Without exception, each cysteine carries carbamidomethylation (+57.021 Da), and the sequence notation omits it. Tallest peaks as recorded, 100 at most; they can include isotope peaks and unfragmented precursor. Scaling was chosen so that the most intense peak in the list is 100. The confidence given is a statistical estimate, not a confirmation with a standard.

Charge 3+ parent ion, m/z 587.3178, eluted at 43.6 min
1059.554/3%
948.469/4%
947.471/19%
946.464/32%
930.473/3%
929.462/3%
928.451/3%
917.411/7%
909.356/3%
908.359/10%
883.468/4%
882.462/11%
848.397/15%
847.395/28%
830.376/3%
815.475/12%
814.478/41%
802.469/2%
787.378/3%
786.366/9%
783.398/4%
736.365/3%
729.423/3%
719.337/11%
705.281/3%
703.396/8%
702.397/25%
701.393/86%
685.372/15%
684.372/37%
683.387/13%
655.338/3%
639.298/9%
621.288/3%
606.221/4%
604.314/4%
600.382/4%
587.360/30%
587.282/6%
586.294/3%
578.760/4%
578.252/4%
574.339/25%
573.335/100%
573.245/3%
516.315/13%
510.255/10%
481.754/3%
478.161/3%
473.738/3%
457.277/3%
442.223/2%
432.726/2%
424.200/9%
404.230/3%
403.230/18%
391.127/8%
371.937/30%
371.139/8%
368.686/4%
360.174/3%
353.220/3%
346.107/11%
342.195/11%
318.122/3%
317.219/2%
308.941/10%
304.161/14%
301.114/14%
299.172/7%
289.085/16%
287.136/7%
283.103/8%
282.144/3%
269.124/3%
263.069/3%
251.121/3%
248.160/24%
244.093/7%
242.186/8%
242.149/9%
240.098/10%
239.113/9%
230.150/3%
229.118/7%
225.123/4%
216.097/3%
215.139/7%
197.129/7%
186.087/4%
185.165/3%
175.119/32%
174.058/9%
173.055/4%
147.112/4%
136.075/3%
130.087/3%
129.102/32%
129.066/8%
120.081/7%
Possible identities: {"KLSQM[Oxidation]DQVIQGLVER": "secure, 99%"}
Modified residues: oxidation on M5; Elemental formula: C74H130N22O25S; Explained intensity: 64%; Bonds covered: 12 of 14; Species: Homo sapiens; Precursor neutral mass: 1758.932 Da; Order not fixed by the main ion series: K1-L2, S3-Q4
Peak annotations: 175.119 y1, 186.087 int. QG, 216.097 int. SQ, 229.118 int. VE, 242.149 int. IQ, 242.186 b2, 244.093 int. DQ, 263.069 int. M[Oxidation]D, 287.136 y2-NH3, 299.172 int. IQG, 304.161 y2, 342.195 y6-H2O^2, 360.174 b6^2, 391.127 int. QM[Oxidation]D, 403.230 y3, 404.230 y3 iso1, 424.200 b7^2, 457.277 b4, 473.738 b8^2, 478.161 int. SQM[Oxidation]D, 516.315 y4, 573.335 y5, 574.339 y5 iso1, 604.314 b5, 655.338 b6-CH4SO, 683.387 y6-H2O, 684.372 y6-NH3, 685.372 y6-NH3 iso1, 701.393 y6, 702.397 y6 iso1, 703.396 y6 iso2, 719.337 b6, 783.398 b7-CH4SO, 814.478 y7, 815.475 y7 iso1, 830.376 b7-NH3, 847.395 b7, 848.397 b7 iso1, 882.462 b8-CH4SO, 883.468 b8-CH4SO iso1, 928.451 b8-H2O, 929.462 b8-H2O iso1, 930.473 b8-H2O iso2, 946.464 b8, 947.471 b8 iso1, 948.469 b8 iso2, 1059.554 b9

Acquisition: The sample originates from Homo sapiens. The proteins had been digested by trypsin. Fragmentation | HCD.